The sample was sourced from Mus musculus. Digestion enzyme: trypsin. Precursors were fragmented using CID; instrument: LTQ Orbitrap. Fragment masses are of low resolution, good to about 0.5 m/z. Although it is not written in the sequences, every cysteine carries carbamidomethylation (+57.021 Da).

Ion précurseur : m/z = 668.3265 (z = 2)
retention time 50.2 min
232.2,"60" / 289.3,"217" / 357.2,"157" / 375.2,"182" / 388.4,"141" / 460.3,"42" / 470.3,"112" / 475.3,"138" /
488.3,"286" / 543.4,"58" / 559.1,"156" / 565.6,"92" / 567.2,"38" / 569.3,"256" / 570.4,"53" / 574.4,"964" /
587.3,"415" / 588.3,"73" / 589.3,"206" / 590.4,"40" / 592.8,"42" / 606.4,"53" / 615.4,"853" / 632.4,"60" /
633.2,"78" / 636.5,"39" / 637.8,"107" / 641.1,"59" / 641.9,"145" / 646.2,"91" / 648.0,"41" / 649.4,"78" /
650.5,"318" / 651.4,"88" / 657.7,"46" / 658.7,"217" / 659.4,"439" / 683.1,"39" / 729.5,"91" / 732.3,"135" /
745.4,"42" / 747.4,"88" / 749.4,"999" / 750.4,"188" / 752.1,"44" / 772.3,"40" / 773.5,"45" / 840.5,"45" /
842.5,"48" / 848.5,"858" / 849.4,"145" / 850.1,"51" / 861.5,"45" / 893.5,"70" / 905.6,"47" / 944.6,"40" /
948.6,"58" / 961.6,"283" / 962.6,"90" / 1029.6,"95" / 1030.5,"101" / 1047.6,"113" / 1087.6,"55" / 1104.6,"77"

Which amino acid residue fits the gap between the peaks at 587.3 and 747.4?
Between the peaks lies a gap of 160.1, matching cysteine (C) with carbamidomethylation, for which the residue mass is 160.0.

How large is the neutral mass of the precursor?
Result 1334.638 Da; calc: (m/z − 1.00728) × 2.

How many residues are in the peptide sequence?
12 residues long.

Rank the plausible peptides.
TSWLVCNSVGGR
Confidence in the match: very strong
Could also be: none

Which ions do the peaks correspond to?
y2 = 232.2, y3 = 289.3, b3-H2O = 357.2, b3 = 375.2, y4 = 388.4, a4 = 460.3, b4-H2O = 470.3, y5 = 475.3, b4 = 488.3, b5-H2O = 569.3, y10^2 = 574.4, b5 = 587.3, b5 iso1 = 588.3, y6 = 589.3, y6 iso1 = 590.4, parent-H2O^2 = 659.4, b6-H2O = 729.5, y7-NH3 = 732.3, b6 = 747.4, y7 = 749.4, y7 iso1 = 750.4, y8 = 848.5, y8 iso1 = 849.4, b7 = 861.5, y9-NH3 = 944.6, y9 = 961.6, y9 iso1 = 962.6, b9-H2O = 1029.6, b9-NH3 = 1030.5, b9 = 1047.6, b10-NH3 = 1087.6, b10 = 1104.6

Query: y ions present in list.
y2, y3, y4, y5, y6, y7, y8, y9 and y10.

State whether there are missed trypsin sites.
It has none.